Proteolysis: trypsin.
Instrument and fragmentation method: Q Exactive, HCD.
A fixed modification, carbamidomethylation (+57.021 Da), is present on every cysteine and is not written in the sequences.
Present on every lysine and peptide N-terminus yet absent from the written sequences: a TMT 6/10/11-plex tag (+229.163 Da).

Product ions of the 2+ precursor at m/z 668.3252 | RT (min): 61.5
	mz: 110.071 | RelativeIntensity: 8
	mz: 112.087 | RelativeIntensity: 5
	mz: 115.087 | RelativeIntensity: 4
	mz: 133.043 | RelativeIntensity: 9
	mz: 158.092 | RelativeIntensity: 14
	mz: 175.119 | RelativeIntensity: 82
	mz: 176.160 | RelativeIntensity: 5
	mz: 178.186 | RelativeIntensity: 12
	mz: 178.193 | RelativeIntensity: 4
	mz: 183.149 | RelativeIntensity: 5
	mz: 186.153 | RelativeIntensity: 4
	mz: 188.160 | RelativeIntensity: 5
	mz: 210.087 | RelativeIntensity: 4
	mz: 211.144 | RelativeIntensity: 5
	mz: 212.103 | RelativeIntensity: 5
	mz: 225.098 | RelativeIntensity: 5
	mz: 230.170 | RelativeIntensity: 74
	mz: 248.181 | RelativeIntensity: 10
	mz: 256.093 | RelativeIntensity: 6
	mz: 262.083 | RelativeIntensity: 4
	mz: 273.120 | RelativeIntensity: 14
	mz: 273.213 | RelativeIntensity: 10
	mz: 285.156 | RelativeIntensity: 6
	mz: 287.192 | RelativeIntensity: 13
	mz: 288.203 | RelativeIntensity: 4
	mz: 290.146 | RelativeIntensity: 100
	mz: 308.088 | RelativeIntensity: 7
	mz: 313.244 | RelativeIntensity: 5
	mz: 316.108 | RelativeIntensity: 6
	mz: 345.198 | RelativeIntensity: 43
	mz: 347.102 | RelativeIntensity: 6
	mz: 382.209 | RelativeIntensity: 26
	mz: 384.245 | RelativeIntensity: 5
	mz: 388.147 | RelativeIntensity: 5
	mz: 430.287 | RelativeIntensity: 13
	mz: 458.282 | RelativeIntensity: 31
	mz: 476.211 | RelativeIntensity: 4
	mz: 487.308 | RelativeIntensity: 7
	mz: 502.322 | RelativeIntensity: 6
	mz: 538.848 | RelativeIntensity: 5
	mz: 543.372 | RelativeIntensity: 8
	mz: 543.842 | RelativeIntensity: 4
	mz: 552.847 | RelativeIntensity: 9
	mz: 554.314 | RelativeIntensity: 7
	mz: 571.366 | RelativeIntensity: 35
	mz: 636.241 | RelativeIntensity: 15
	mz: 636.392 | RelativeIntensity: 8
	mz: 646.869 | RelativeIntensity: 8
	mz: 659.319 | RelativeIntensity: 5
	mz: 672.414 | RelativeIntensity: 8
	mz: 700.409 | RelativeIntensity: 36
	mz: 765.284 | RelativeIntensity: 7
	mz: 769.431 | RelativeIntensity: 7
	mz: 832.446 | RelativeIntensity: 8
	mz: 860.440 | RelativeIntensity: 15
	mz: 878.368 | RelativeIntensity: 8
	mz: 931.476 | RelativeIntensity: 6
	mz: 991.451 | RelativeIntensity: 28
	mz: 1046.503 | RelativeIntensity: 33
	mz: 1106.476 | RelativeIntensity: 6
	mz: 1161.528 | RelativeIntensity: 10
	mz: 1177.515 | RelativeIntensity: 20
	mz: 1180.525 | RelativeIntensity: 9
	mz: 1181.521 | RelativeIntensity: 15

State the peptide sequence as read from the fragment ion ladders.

The precursor ion at m/z 668.3252 carries charge 2+, so its neutral mass is 1334.636 Da.

y ladder, starting at 19.018 for water plus a proton, read from the C-terminus:
y1 175.119: +156.101 = R
y2 290.146: +115.027 = D
y ion 476.211: +186.065 = a gap (could be W, or A + D, or E + G, in either order)
y ion 636.241: +160.030 = C(+57.02)
y ion 765.284: +129.043 = E
y ion 878.368: +113.084 = L/I
y ion 991.451: +113.083 = L/I
The gap from the last y ion to the whole peptide (MH+) is 344.19, which corresponds to D with the terminal +229.16

The b ladder begins at 1.007 (a proton) and is read from the N-terminus:
b1 345.198: +344.191 = D with the terminal +229.16
b2 458.282: +113.084 = L/I
b3 571.366: +113.084 = L/I
b4 700.409: +129.043 = E
b5 860.440: +160.031 = C(+57.02)
b6 931.476: +71.036 = A
b7 1046.503: +115.027 = D
b8 1161.528: +115.025 = D
Taking water and the last b ion from MH+ leaves 156.10 = R

Answer: the peptide is DLLECADDR, with calculated mass 1334.634 Da. The masses do not tell L from I, so that choice is not read from the ladders.

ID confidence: 99%
Ion assignments: 112.087 is immonium R-17; 133.043 is immonium C(cam); 158.092 is y1-17; 175.119 is y1; 230.170 is cleaved tag; 273.120 is y2-17; 290.146 is y2; 345.198 is b1; 347.102 is int. CAD; 388.147 is y3-17; 430.287 is a2; 458.282 is b2; 476.211 is y4; 543.372 is a3; 571.366 is b3; 636.241 is y5; 659.319 is prec-18^2; 672.414 is a4; 700.409 is b4; 765.284 is y6; 832.446 is a5; 860.440 is b5; 878.368 is y7; 931.476 is b6; 991.451 is y8; 1046.503 is b7; 1161.528 is b8